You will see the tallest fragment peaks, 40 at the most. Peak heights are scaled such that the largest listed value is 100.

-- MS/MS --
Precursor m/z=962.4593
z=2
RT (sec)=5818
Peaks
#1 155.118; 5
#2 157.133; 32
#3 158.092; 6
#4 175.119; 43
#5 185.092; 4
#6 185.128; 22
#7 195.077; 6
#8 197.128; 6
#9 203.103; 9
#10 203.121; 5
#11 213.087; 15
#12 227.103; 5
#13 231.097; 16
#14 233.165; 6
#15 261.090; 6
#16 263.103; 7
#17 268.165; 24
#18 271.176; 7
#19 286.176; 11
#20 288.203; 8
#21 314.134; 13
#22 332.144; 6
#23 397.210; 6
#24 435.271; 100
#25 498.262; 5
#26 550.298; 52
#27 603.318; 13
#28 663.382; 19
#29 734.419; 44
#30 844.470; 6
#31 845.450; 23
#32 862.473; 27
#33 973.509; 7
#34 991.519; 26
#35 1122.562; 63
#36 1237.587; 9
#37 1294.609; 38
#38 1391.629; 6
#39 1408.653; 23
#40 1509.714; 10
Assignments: {"157.13": "a2", "158.09": "y1-NH3", "175.12": "y1", "185.13": "b2", "203.10": "int TE-CO", "213.09": "int TE-H2O", "231.10": "int TE", "261.09": "int ME", "263.10": "int DF", "268.17": "b3-H2O", "271.18": "y2-NH3", "286.18": "b3", "288.20": "y2", "314.13": "int TET-H2O", "332.14": "int TET", "397.21": "b4-H2O", "435.27": "y3", "550.30": "y4", "663.38": "y5", "734.42": "y6", "844.47": "y7-H2O", "845.45": "y7-NH3", "862.47": "y7", "973.51": "y8-H2O", "991.52": "y8", "1122.56": "y9", "1237.59": "y10", "1294.61": "y11", "1391.63": "y12-NH3", "1408.65": "y12"}
Likeliest peptide: ALTETNGDMEQAIDFLR
Probability correct: 99%
Other contenders: none close
Calculated mass: 1922.9044 Da
Precursor error: -0.2 ppm
Bonds covered: 14 of 16
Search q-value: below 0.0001
Protein's organism: Priestia megaterium
Neutral mass: 1922.904 Da
Stretches of unproven order: A1-L2, E4-T5

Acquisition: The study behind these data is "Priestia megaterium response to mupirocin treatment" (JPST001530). Taxon: Priestia megaterium NBRC 15308 = ATCC 14581. Proteomic analysis of Priestia megaterium cells on a Q Exactive mass spectrometer. Sample conditions: strain: NBRC 15308 (ATCC 14581). Digestion: trypsin. MS used: Q Exactive.